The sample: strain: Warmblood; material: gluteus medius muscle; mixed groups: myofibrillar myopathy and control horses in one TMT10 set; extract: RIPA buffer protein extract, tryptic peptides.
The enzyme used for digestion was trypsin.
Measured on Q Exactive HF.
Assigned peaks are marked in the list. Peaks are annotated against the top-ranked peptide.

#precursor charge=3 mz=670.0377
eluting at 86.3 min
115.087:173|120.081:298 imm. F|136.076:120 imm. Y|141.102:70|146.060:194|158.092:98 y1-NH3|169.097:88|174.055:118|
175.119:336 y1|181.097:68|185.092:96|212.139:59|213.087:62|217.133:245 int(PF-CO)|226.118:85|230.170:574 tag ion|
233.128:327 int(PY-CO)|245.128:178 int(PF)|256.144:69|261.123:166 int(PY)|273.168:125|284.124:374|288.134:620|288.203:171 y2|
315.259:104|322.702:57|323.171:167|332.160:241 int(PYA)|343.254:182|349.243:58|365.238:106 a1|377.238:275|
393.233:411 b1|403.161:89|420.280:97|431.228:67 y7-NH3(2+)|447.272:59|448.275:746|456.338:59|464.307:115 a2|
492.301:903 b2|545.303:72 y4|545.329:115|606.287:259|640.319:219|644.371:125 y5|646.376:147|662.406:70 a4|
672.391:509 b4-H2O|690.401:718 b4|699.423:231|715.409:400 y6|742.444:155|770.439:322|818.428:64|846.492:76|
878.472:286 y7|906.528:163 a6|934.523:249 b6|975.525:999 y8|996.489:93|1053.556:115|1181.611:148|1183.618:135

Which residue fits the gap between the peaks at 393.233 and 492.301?
The spacing comes out at 99.068. That corresponds to valine (V), residue mass 99.068.

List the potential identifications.
- [TMT6plex]-YVPTPFVPYAVQELR | 0.99
Probable second peptide in the scan: [TMT6plex]-LLQDFFNGR, charge 2, m/z 669.87; its peaks: 456.338 b2 | 640.319 y5 | 699.423 b4 | 846.492 b5 | 996.489 y8